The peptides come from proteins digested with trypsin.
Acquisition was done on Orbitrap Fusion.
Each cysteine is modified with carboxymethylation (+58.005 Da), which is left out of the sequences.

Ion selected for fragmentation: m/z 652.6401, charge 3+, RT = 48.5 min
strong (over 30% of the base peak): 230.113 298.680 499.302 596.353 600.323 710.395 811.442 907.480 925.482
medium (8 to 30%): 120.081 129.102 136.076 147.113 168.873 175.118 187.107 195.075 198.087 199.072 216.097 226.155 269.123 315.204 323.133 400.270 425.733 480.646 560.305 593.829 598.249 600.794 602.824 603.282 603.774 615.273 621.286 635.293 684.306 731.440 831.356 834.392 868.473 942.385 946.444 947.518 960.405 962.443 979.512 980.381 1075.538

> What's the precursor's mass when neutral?
The calculation (m/z − 1.00728) × 3 returns 1954.898 Da.

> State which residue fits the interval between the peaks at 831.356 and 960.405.
gap=129.049; residue=glutamate (E); residue mass=129.043

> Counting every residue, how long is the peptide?
Residue count: 21.

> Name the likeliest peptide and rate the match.
QAASQESEEAGGTGGPPAGVR
Match confidence: 99%

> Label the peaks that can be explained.
* 710.395 = y8
* 596.353 = y6
* 230.113 = AAS internal
* 925.482 = y11
* 298.680 = y6^2
* 499.302 = y5
* 907.480 = y11-18
* 811.442 = y9
* 868.473 = y10
* 834.392 = y18-18^2
* 175.118 = y1
* 598.249 = b6-17
* 942.385 = b9-18
* 684.306 = b7-18
* 960.405 = b9
* 831.356 = b8
* 615.273 = b6
* 425.733 = y10-18^2
* 979.512 = y12-17
* 216.097 = SQ internal
* 198.087 = SQ-18 internal